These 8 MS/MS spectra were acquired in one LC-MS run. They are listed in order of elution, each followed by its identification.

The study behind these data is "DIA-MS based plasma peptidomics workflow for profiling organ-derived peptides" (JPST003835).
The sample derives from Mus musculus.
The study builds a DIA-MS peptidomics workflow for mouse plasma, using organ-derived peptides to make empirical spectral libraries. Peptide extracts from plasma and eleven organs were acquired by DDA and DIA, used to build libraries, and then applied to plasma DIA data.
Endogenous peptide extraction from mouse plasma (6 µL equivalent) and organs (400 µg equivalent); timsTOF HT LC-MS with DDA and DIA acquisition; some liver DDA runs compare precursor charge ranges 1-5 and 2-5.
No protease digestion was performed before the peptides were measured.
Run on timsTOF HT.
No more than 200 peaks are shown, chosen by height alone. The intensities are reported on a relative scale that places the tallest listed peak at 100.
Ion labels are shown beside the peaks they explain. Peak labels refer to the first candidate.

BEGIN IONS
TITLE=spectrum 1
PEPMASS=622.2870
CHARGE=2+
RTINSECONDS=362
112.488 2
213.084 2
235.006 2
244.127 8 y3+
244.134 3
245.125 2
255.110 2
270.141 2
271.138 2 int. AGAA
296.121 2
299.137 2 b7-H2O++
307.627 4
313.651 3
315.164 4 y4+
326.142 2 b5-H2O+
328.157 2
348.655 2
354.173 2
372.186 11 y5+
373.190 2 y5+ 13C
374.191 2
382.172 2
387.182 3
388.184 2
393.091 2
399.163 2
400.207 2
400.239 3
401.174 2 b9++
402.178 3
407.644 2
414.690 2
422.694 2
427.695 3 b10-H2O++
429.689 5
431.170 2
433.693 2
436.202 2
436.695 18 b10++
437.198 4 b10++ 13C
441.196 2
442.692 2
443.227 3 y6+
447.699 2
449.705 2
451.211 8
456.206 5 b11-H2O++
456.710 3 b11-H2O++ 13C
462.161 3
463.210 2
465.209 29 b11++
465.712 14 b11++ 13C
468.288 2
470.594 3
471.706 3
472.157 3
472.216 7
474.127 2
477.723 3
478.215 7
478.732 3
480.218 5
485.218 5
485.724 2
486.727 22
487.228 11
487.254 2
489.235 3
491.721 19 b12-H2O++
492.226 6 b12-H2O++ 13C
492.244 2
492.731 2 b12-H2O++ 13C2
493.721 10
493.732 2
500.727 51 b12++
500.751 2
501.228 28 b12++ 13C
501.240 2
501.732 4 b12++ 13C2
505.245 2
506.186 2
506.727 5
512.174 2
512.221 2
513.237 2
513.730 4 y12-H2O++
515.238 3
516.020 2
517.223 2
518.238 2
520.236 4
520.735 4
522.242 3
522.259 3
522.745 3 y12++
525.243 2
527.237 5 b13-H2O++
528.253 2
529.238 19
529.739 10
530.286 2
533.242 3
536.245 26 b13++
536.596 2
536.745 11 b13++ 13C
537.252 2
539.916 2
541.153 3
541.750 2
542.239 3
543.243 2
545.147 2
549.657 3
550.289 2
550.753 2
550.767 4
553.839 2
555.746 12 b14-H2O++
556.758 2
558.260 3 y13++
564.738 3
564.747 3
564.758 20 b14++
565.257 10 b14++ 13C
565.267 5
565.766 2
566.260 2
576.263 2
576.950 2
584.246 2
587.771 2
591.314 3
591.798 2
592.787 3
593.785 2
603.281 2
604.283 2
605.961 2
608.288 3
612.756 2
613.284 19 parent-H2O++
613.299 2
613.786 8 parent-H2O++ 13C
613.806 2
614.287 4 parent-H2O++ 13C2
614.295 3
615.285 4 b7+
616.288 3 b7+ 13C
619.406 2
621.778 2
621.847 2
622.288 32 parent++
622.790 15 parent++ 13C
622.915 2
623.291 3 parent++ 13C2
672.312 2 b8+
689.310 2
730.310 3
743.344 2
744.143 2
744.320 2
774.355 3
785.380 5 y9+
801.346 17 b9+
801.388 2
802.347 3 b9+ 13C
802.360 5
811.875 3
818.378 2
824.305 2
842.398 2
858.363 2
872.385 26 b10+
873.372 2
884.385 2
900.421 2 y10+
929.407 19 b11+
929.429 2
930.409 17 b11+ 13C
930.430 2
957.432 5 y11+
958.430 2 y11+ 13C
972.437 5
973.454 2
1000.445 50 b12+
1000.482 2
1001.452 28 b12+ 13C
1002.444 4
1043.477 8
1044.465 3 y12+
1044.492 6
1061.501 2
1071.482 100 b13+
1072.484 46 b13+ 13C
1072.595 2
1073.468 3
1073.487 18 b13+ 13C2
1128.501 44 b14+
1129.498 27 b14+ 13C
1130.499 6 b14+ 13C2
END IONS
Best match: AGASGDRGEAGAAGP
Confidence: 99%
Mass error: +0.4 ppm
Precursor neutral mass: 1242.559 Da

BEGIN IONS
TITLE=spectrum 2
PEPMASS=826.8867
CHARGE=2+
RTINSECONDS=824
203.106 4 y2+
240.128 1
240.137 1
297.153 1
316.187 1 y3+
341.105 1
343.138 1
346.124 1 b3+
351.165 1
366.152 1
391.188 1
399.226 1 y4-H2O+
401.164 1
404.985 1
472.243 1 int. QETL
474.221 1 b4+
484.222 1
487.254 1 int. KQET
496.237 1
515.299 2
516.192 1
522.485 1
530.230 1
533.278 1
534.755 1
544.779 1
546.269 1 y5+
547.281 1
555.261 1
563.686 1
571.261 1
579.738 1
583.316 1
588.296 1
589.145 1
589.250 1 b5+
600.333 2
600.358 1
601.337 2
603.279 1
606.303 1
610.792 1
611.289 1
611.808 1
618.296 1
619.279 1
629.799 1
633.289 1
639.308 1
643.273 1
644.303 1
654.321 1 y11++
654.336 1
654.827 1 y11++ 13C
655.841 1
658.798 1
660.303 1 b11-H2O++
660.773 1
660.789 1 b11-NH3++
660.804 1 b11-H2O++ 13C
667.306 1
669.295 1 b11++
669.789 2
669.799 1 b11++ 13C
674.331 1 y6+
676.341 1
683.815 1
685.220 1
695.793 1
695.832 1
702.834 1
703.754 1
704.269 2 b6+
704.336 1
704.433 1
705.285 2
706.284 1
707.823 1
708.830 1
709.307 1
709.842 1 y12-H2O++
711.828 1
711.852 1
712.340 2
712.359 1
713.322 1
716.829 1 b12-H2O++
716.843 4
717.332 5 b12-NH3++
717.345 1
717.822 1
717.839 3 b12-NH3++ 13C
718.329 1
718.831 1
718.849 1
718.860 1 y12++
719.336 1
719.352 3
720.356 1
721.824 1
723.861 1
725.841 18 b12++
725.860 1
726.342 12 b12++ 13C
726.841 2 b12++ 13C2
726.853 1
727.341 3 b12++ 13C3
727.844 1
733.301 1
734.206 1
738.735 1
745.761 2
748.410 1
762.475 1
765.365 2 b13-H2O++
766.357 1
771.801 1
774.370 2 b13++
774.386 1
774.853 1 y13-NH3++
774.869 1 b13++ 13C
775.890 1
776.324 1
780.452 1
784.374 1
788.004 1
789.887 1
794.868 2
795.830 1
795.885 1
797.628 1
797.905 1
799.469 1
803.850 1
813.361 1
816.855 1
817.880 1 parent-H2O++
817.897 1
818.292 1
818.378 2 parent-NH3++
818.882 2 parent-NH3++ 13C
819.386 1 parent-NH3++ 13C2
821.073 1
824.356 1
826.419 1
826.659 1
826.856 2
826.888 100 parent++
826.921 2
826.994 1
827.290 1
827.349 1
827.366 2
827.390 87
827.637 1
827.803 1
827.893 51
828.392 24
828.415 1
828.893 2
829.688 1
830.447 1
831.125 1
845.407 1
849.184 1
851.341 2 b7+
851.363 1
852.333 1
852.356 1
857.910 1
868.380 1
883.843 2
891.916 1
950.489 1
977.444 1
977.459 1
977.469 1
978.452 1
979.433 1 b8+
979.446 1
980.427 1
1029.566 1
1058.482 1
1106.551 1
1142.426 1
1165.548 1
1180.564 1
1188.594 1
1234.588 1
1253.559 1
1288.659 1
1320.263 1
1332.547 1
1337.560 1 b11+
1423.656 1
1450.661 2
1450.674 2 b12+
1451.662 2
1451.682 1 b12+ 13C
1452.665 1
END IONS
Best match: SEEKDDFKQETLPS
Confidence: 99%
Mass error: +0.7 ppm
Precursor neutral mass: 1651.759 Da

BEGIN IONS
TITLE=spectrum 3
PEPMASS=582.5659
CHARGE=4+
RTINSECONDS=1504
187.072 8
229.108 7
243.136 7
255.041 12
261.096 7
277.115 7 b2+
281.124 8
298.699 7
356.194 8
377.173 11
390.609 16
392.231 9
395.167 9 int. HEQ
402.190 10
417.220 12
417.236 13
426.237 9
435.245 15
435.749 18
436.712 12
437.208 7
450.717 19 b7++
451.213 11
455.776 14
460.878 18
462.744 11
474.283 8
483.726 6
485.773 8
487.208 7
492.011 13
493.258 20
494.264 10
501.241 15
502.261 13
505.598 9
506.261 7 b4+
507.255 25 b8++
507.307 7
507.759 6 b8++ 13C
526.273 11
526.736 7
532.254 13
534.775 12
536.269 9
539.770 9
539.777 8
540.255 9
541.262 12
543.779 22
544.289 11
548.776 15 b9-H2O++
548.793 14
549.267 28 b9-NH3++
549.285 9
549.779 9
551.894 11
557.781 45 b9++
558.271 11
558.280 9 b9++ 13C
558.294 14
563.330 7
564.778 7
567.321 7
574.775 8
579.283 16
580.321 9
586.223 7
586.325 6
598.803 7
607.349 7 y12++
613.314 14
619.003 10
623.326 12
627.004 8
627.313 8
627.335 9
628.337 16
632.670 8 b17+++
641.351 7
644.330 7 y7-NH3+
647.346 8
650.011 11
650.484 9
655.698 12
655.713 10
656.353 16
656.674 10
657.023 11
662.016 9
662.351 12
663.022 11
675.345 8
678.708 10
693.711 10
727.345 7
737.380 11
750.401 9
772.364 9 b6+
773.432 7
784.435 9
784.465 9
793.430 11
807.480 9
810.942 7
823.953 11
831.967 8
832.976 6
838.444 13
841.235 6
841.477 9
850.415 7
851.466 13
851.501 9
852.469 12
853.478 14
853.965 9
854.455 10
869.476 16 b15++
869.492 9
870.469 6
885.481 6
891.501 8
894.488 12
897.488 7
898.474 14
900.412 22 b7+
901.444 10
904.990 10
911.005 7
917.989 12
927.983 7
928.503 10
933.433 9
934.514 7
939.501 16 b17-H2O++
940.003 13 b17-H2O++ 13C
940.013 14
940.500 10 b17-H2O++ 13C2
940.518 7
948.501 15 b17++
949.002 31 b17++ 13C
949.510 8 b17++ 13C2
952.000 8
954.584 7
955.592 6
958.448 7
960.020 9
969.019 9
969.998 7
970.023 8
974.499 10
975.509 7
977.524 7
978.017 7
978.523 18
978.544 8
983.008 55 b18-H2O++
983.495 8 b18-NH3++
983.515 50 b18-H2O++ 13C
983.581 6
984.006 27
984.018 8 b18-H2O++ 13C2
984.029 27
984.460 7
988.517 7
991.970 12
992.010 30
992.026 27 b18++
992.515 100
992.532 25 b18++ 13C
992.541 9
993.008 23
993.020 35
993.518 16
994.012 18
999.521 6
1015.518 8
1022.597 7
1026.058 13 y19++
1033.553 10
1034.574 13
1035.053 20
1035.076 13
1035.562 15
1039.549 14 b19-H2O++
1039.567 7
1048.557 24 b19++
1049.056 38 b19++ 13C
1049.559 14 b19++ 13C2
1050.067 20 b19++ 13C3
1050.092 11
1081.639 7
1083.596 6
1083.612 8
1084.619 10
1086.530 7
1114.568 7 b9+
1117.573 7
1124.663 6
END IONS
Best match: FEKTHEQLTPLVRSAGTSLVN
Confidence: 90%
Mass error: +2.7 ppm
Precursor neutral mass: 2326.234 Da

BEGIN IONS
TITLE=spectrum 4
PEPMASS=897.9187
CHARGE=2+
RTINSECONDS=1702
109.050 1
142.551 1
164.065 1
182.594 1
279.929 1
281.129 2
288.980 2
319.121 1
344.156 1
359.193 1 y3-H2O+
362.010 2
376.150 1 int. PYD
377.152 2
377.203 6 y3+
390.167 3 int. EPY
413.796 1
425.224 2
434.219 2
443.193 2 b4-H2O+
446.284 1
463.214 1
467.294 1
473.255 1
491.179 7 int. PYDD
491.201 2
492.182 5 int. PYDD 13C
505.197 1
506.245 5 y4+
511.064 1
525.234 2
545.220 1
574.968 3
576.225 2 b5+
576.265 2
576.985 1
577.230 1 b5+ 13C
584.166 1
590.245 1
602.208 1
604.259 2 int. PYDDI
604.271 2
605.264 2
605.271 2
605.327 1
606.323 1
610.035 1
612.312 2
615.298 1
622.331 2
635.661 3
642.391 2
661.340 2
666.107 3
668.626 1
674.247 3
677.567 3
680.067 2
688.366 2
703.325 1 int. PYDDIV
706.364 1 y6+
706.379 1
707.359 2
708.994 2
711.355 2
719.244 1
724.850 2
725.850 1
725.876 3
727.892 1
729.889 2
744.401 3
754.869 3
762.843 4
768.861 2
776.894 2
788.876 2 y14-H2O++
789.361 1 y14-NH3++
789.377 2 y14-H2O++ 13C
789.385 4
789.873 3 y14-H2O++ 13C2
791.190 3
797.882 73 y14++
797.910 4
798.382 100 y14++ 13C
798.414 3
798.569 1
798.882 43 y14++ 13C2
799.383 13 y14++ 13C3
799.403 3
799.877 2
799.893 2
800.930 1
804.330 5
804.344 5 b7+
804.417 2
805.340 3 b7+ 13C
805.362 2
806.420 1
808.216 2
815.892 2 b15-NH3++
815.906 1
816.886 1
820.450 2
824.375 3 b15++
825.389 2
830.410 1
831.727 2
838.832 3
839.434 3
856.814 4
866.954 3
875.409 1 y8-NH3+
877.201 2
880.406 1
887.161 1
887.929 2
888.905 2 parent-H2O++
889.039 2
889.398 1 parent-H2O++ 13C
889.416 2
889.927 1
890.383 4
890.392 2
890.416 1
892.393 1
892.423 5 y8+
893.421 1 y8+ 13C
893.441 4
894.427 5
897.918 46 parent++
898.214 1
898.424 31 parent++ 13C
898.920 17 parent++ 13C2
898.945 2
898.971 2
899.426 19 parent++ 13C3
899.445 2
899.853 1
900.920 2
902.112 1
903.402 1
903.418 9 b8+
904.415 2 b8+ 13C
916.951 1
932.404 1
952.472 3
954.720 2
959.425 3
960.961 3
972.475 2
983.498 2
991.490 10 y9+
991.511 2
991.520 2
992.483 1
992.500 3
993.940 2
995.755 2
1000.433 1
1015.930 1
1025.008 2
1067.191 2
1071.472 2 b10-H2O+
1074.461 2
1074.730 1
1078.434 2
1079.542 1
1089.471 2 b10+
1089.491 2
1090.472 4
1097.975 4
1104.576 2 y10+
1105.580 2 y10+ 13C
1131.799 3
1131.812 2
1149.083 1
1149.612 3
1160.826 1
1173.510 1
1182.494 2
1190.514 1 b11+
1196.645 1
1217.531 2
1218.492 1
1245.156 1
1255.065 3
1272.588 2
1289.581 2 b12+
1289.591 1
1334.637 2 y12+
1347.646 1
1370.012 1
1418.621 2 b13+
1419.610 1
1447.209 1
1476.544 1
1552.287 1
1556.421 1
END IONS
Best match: AEPYDDIVGETVEKTE
Confidence: 99%
Mass error: +1.2 ppm
Precursor neutral mass: 1793.823 Da

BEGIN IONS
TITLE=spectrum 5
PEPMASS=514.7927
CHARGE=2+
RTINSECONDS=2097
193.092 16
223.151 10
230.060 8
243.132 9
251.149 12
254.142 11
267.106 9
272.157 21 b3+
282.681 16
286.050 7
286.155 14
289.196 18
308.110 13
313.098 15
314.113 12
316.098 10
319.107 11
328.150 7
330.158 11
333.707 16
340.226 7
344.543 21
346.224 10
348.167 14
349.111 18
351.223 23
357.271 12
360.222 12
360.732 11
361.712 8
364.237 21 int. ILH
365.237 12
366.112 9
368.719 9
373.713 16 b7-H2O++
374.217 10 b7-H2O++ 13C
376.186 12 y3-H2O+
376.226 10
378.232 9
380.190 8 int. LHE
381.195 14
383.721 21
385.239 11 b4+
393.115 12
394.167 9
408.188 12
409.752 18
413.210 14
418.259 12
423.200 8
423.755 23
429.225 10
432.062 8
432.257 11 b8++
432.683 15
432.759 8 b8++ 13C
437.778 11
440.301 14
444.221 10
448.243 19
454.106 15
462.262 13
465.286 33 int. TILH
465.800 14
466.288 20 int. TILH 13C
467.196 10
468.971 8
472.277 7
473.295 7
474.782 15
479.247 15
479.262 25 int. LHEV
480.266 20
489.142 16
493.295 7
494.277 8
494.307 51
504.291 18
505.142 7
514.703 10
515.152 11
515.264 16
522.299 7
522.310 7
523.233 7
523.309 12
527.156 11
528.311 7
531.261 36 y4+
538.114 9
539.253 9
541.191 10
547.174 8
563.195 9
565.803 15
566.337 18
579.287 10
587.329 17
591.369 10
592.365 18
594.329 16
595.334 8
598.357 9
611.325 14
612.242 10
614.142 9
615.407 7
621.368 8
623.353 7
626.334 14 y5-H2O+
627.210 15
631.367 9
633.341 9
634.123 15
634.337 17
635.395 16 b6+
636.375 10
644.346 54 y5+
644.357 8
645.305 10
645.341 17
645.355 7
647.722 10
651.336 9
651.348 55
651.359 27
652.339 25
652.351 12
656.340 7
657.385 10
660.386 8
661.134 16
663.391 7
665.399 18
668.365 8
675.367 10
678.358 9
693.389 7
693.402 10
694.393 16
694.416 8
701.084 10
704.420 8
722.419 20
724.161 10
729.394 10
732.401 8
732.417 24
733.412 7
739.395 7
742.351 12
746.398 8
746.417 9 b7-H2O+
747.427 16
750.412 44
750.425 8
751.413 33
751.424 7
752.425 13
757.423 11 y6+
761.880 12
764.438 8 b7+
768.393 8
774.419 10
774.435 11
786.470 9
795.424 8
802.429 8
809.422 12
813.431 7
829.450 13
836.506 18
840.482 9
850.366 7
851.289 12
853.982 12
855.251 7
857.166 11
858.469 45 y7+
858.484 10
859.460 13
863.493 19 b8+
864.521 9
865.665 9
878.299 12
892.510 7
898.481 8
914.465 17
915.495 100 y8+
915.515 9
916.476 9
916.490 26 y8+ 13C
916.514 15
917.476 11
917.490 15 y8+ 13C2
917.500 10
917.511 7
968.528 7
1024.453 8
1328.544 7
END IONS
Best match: IGTILHEVF
Confidence: 99%
Mass error: +0.6 ppm
Precursor neutral mass: 1027.571 Da

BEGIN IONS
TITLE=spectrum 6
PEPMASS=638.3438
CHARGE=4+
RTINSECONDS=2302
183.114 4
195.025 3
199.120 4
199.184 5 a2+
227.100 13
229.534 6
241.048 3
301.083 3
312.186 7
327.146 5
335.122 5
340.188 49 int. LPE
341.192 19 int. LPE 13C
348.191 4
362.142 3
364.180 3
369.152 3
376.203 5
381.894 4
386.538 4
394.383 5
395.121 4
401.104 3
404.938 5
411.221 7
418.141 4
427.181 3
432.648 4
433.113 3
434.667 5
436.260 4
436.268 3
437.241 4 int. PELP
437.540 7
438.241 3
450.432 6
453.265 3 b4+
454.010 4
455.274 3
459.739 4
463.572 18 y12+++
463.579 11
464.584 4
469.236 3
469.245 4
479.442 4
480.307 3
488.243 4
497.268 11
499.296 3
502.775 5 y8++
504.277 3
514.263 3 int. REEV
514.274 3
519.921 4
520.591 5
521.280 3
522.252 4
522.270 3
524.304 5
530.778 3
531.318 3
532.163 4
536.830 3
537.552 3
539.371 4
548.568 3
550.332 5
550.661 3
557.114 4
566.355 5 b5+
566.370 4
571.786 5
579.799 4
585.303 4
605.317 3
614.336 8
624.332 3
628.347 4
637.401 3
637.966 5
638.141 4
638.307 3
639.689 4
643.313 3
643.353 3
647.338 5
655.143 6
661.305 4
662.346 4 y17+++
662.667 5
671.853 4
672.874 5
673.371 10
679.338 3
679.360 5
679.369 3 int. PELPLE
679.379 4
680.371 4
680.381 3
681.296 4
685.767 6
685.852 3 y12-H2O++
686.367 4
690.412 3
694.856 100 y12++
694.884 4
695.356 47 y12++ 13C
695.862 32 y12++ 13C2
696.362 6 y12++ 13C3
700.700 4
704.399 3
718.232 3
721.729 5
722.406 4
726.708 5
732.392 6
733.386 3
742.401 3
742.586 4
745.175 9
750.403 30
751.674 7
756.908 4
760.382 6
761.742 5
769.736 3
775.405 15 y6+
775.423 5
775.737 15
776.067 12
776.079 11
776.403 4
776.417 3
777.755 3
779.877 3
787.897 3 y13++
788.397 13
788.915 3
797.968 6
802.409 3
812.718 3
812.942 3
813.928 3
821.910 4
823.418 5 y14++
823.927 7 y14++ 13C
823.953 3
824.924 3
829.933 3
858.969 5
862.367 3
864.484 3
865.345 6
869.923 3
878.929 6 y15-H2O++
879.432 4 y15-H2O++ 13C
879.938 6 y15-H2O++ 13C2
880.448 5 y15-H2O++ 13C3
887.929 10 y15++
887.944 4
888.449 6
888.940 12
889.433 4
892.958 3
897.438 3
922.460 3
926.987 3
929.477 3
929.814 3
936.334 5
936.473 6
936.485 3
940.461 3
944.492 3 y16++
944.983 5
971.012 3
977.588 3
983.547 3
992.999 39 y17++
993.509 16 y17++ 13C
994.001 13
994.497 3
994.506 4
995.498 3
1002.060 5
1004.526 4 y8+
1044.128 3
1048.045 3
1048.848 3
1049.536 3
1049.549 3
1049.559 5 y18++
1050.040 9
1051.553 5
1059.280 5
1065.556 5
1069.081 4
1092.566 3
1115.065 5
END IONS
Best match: ILPELPLEAWPATDKTKREEVD
Confidence: 90%
Mass error: +3.3 ppm
Precursor neutral mass: 2549.346 Da

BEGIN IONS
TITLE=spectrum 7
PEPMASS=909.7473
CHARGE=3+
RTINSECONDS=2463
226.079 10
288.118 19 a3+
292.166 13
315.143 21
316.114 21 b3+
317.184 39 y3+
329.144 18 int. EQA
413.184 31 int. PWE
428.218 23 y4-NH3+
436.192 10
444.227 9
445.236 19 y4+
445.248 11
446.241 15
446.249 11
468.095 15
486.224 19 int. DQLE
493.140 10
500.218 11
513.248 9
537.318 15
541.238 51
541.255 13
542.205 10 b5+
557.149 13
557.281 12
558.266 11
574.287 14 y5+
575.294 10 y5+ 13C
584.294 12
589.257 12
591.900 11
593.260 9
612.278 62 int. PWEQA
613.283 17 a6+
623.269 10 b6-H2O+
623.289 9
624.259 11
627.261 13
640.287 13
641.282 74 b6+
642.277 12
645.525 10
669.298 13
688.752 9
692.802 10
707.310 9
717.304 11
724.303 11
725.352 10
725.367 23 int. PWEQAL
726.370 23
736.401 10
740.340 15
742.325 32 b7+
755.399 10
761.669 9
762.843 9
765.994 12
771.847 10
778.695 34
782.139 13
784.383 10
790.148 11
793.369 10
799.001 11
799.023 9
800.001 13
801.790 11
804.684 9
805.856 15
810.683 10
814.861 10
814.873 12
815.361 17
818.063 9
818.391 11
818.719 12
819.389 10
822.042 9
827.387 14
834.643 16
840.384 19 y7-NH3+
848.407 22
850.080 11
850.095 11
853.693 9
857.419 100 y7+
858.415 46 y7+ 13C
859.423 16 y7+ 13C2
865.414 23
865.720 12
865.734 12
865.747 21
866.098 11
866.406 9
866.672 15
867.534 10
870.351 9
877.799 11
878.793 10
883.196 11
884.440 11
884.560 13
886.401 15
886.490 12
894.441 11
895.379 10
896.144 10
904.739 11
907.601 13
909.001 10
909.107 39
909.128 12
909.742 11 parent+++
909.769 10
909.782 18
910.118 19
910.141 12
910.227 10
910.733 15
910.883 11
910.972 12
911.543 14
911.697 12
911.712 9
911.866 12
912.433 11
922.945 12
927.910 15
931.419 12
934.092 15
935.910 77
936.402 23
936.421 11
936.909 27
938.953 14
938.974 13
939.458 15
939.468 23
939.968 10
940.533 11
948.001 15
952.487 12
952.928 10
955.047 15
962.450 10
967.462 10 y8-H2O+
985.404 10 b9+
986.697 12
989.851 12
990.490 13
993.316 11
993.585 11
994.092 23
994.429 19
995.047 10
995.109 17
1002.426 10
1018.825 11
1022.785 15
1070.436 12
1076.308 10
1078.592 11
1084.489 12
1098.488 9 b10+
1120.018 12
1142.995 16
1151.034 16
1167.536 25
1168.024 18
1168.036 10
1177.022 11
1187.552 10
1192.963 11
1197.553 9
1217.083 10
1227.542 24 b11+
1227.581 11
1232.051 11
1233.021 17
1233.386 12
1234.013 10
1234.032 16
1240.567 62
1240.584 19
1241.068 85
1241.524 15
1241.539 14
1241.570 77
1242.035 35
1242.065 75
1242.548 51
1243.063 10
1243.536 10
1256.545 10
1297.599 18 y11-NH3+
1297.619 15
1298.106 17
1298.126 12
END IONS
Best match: EGEPEVTDQLEWQSNQPWEQALN
Confidence: 90%
Mass error: +3.8 ppm
Precursor neutral mass: 2726.220 Da

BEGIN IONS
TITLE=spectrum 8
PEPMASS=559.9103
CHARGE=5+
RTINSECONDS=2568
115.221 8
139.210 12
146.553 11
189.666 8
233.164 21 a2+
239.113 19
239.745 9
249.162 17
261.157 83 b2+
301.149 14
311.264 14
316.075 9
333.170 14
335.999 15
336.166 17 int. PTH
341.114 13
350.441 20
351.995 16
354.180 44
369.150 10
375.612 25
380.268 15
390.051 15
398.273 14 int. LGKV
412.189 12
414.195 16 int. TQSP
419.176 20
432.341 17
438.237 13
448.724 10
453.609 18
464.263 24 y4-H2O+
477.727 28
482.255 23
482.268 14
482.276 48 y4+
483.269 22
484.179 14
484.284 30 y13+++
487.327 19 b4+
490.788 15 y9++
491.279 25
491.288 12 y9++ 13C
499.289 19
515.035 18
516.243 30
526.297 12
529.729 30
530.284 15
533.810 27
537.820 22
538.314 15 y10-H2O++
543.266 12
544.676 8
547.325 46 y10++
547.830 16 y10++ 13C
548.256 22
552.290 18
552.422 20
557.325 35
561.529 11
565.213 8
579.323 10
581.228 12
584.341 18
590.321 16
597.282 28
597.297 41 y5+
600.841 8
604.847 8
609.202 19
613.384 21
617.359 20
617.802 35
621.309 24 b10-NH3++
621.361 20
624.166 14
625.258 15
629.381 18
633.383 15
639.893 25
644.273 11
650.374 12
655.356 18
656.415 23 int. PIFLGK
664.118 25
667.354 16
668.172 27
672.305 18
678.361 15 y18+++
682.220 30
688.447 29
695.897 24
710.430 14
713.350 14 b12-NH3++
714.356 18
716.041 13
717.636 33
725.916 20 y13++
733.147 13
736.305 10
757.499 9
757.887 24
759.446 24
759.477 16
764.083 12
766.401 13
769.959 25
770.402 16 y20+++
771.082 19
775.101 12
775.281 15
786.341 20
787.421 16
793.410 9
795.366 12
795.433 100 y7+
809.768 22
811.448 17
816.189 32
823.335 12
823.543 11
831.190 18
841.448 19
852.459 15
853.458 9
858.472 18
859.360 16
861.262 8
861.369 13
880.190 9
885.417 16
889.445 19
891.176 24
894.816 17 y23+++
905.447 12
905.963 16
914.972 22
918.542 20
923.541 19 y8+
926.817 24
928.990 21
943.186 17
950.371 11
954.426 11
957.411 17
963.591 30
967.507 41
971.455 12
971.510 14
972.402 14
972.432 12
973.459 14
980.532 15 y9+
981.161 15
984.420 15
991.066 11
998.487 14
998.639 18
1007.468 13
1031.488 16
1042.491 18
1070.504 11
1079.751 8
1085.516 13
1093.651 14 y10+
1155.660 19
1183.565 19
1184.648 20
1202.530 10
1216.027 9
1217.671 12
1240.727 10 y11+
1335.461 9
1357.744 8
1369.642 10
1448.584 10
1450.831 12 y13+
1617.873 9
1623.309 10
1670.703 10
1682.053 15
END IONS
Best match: LFIIFEEHTQSPIFLGKVVDPTHK
Confidence: 90%
Mass error: +3.3 ppm
Precursor neutral mass: 2794.515 Da